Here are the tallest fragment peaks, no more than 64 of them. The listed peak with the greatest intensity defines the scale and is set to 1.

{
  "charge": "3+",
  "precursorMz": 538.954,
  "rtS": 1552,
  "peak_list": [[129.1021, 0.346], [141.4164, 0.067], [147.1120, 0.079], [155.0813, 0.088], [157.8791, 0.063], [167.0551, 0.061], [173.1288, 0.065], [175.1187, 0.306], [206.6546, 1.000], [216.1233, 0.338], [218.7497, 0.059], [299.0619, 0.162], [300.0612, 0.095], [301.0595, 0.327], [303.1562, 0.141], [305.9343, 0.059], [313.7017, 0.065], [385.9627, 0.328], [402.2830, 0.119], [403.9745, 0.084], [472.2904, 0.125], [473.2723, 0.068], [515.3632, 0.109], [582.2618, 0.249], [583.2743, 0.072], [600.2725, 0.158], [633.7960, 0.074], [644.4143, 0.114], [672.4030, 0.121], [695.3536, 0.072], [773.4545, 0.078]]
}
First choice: EAGRADLEEELVKR
Confidence: 0.90
PTMs: none | Elemental formula: C67H115N21O25 | Theoretical neutral mass: 1613.8373 Da | Share of listed intensity explained: 25% | Bonds covered: 6 of 13 | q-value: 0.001 | Organism: Pyrococcus furiosus | Precursor neutral mass: 1613.840 Da
Interpreted peaks: 175.12 = y1, 582.26 = b6-H2O, 600.27 = b6, 402.28 = y3, 644.41 = y5, 515.36 = y4, 773.45 = y6, 695.35 = b7-H2O, 313.70 = y5-H2O 2+

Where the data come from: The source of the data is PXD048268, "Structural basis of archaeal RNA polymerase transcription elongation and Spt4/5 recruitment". The analysed material came from Pyrococcus furiosus. The proteins underwent trypsin digestion. Mass spectrometer used: Q Exactive HF.